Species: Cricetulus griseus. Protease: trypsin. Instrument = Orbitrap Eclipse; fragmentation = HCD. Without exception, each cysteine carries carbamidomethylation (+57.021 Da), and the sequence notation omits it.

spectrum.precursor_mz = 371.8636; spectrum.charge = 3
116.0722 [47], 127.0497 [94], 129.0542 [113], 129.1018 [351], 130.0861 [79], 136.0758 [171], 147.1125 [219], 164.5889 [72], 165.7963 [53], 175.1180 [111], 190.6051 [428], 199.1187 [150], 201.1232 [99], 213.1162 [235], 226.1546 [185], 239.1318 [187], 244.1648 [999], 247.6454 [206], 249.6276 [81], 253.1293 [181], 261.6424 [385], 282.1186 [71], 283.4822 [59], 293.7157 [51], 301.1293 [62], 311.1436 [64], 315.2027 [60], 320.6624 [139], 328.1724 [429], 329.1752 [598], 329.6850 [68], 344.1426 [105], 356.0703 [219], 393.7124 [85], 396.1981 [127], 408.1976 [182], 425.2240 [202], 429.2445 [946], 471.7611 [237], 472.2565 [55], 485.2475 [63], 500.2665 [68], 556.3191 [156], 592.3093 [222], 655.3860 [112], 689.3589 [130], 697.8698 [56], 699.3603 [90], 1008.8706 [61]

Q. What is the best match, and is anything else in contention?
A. GNRPPYGGAPK
Reliability: near certain, 99%

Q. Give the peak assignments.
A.
y1 147.1125
y2 244.1648
y3 315.2027
y5 429.2445
y6 592.3093
y7 689.3589
y8^2 393.7124
y9^2 471.7611
b3 328.1724
b3^2 164.5889
b4 425.2240
b4^2 213.1162
b5^2 261.6424
y1-18 129.1018
y1-17 130.0861
y2-18 226.1546
b3-17 311.1436
b4-17 408.1976
b5-17^2 253.1293
immonium Y 136.0758

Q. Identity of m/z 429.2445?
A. m/z 429.2445 is assigned as y5, that is, the last 5 residues (GGAPK), charge 1+.

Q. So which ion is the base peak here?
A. The peak at m/z 244.1648 is the ion y2, which here means the last 2 residues (PK), charge 1+.

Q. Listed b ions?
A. b3, b4 and b5.

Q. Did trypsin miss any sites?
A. None were missed.